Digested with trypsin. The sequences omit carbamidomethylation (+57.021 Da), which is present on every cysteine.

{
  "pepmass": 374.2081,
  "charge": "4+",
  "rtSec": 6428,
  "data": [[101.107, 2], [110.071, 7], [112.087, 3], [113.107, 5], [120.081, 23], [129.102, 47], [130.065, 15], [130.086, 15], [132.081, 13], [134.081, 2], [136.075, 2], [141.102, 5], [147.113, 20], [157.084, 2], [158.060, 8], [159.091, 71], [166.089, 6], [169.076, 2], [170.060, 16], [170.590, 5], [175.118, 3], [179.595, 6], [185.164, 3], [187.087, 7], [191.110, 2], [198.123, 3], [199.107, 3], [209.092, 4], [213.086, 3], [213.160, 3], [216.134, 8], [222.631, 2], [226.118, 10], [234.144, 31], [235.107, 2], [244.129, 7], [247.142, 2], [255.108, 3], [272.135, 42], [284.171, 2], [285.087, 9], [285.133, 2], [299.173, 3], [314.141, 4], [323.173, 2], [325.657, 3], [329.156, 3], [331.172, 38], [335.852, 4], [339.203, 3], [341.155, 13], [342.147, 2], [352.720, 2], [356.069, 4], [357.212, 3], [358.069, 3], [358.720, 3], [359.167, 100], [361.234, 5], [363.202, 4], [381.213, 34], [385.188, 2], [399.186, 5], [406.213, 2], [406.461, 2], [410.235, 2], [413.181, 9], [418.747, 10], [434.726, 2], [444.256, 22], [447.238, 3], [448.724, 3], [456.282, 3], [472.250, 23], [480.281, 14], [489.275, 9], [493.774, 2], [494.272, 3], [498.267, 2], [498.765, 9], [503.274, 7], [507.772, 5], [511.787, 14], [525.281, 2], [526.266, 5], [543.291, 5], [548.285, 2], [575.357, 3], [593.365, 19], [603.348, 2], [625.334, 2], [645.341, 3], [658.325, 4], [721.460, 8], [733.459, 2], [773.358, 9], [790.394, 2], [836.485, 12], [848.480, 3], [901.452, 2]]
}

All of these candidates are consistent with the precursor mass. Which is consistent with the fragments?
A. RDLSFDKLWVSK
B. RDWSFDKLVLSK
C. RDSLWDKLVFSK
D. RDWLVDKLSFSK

C, that is, RDSLWDKLVFSK.

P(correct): 99%
Ion assignments:
m/z 101.107: imm(K)
m/z 112.087: imm(R-NH3)
m/z 120.081: imm(F)
m/z 129.102: y1-H2O
m/z 130.086: y1-NH3
m/z 147.113: y1
m/z 159.091: imm(W)
m/z 185.164: int LV-CO
m/z 191.110: y3^2+
m/z 213.160: int LV
m/z 216.134: y2-H2O
m/z 234.144: y2
m/z 235.107: int FS
m/z 244.129: int DK
m/z 247.142: int VF
m/z 255.108: b2-NH3
m/z 272.135: b2
m/z 331.172: a3
m/z 341.155: b3-H2O
m/z 352.720: y6-NH3^2+
m/z 357.212: int DKL
m/z 359.167: b3
m/z 361.234: y6^2+
m/z 363.202: y3-H2O
m/z 381.213: y3
m/z 410.235: y7-NH3^2+
m/z 418.747: y7^2+
m/z 444.256: a4
m/z 456.282: int DKLV
m/z 472.250: b4
m/z 480.281: y4
m/z 498.765: b8-H2O^2+
m/z 503.274: y8-NH3^2+
m/z 507.772: b8^2+
m/z 511.787: y8^2+
m/z 543.291: int LWDK
m/z 575.357: y5-H2O
m/z 593.365: y5
m/z 658.325: b5
m/z 721.460: y6
m/z 773.358: b6
m/z 836.485: y7
m/z 901.452: b7